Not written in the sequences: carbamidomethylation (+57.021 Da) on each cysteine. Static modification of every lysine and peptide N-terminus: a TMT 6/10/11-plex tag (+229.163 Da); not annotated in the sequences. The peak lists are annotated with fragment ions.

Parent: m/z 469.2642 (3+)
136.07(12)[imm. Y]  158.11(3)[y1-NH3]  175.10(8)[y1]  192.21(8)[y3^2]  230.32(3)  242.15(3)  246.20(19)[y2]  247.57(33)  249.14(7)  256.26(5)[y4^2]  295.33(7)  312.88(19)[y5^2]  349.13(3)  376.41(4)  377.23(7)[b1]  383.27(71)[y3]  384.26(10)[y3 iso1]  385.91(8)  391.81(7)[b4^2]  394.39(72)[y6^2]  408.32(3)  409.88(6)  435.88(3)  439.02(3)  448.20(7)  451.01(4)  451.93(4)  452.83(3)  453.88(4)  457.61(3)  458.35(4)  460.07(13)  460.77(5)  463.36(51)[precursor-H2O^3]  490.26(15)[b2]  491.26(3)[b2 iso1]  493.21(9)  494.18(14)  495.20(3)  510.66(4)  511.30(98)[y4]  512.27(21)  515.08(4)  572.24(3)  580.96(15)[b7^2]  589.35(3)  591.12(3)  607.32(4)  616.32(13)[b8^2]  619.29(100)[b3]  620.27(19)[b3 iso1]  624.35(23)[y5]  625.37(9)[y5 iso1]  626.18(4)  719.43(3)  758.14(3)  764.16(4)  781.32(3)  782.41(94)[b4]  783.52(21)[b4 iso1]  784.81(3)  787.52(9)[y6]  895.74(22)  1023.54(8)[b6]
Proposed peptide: FLEYLQHAR (high)
Molecular formula: C63[13C]4H101N16[15N]O16
Precursor mass error: -0.6 ppm
Intensity explained: 75%
Cleavages seen: 8 of 8
Taxon: Paratrimastix pyriformis
Neutral mass: 1404.771 Da

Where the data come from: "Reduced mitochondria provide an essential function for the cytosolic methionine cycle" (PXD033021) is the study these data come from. The sample derives from Paratrimastix pyriformis. The digesting enzyme was trypsin. For these measurements the instrument was Orbitrap Fusion and fragmentation was done by CID. Fragment masses are of low resolution, good to about 0.5 m/z.